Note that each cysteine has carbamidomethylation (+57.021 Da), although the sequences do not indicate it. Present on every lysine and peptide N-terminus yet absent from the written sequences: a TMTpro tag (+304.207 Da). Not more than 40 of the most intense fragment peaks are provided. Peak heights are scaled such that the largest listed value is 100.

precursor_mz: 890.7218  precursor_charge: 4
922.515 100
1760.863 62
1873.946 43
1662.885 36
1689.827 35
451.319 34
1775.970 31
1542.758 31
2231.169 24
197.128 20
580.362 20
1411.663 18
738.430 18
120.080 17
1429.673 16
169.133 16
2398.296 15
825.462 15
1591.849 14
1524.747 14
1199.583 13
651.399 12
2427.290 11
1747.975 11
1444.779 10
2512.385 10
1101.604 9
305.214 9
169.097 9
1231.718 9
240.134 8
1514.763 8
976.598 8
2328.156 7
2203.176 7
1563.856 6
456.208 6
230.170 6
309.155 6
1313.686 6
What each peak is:
- 922.515: y6
- 1760.863: b13
- 1873.946: b14
- 1662.885: b13-H3PO4
- 1689.827: b12
- 451.319: y1
- 1775.970: b14-H3PO4
- 1542.758: b11
- 2231.169: b19-H3PO4
- 197.128: internal PV
- 580.362: y2
- 1411.663: b10-H2O
- 738.430: y4
- 120.080: Imm-F
- 1429.673: b10
- 169.133: internal PV-CO
- 825.462: y5
- 1591.849: b12-H3PO4
- 1524.747: b11-H2O
- 1199.583: b8
- 651.399: y3
- 2427.290: b21-H3PO4
- 1444.779: b11-H3PO4
- 1101.604: b8-H3PO4
- 305.214: whole tag
- 169.097: internal PA
- 1231.718: y9
- 240.134: internal PAA
- 1514.763: a11
- 456.208: internal PAASE
Top candidate: RRGSGS[Phospho]VDETLFALPAASEPVIPSSAEK
Conf.: fair, 65%
Competing matches: RRGS[Phospho]GSVDETLFALPAASEPVIPSSAEK, speculative, 35%
The doubt is over which residue is modified.
Observed mass: 3558.858 Da

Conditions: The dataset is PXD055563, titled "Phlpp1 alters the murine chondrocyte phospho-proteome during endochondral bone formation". The sample was sourced from Mus musculus. Experimental condition: material: chondrocytes; extract: phosphopeptide enriched (Fe-NTA); fraction: 11. Proteins were digested with trypsin. Acquisition was done on Orbitrap Fusion Lumos.